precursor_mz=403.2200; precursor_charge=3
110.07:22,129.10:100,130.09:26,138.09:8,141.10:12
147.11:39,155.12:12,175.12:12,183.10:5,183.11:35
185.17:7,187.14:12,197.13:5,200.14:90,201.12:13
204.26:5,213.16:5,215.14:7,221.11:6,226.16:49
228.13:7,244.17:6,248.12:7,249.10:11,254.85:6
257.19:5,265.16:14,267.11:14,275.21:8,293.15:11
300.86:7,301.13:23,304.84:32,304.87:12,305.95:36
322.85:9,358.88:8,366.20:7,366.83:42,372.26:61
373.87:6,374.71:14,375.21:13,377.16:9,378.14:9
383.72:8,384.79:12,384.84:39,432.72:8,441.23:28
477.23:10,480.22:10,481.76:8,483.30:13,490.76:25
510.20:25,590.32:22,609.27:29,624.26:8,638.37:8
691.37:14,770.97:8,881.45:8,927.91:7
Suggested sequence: NLVDQHEPKK (0.99)
Mods: none
Molecular formula: C52H86N16O17
Calculated mass: 1206.6357 Da
Mass error: +2.1 ppm
Share of listed intensity explained: 45%
Cleavages seen: 7 of 9
Taxon: Homo sapiens
Measured neutral mass: 1206.638 Da
Order not fixed by the main ion series: N1-L2, H6-E7
Labelled peaks: 110.07 H immonium, 129.10 y1-H2O, 130.09 y1-NH3, 147.11 y1, 200.14 a2, 228.13 b2, 275.21 y2, 372.26 y3, 374.71 y6-H2O 2+, 375.21 y6-NH3 2+, 383.72 y6 2+, 441.23 y7 2+, 480.22 int. VDQH, 481.76 y8-H2O 2+, 483.30 y4-H2O, 490.76 y8 2+, 510.20 int. DQHE, 638.37 y5, 881.45 y7

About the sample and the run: Taxon: Homo sapiens. Proteolysis was carried out with trypsin. The method of fragmentation was HCD.